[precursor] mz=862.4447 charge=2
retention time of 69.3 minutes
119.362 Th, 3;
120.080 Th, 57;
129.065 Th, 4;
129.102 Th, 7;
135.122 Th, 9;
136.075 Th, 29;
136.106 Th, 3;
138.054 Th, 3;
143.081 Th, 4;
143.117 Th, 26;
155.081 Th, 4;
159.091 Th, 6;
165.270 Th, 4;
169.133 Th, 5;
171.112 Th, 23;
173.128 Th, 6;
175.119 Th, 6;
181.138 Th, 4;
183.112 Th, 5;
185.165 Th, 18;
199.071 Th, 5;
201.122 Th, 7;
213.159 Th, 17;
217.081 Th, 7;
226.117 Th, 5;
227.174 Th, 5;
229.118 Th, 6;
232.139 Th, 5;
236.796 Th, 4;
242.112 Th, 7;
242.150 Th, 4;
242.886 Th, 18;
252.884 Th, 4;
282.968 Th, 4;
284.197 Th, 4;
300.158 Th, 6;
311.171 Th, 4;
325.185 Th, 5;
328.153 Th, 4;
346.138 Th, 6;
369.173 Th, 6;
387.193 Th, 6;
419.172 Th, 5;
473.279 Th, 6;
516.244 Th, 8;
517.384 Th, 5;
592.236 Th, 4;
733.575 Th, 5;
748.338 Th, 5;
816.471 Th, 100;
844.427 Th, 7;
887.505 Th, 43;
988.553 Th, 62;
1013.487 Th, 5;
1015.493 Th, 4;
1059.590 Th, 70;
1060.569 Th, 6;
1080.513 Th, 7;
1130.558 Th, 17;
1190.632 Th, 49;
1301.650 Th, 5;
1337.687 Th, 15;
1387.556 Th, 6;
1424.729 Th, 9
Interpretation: AVESFMATAPFVQIGR (confidence 0.99)
Formula: C78H122N20O22S
Intensity explained: 65%
Backbone bonds with an ion: 11 of 15
From protein: Transmembrane protein 43 (TMEM43, Q9BTV4)
Protein's organism: Homo sapiens
Order not shown by the fragments: A1-V2, P10-V12, Q13-I14
Fragment annotation: 120.080: imm(F) | 143.117: a2 | 171.112: b2 | 175.119: y1 | 199.071: internal ES-H2O | 201.122: internal VE-CO | 217.081: internal ES | 229.118: internal VE | 232.139: y2 | 242.150: internal QI | 300.158: b3 | 369.173: b4-H2O | 387.193: b4 | 473.279: y4 | 516.244: b5-H2O | 816.471: y7 | 887.505: y8 | 988.553: y9 | 1059.590: y10 | 1190.632: y11 | 1337.687: y12 | 1424.729: y13

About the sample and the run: Source species: Homo sapiens. The sample: strain: HCA2-hTert; material: primary fibroblasts; genotype: ATG7 knockout; treatment: heavy SILAC labeling (13C6 Arg, 13C6 Lys); time: 6 days of labeling; medium: SILAC MEM with 15% dialyzed FBS; setting: confluent quiescent culture. These are HCD spectra.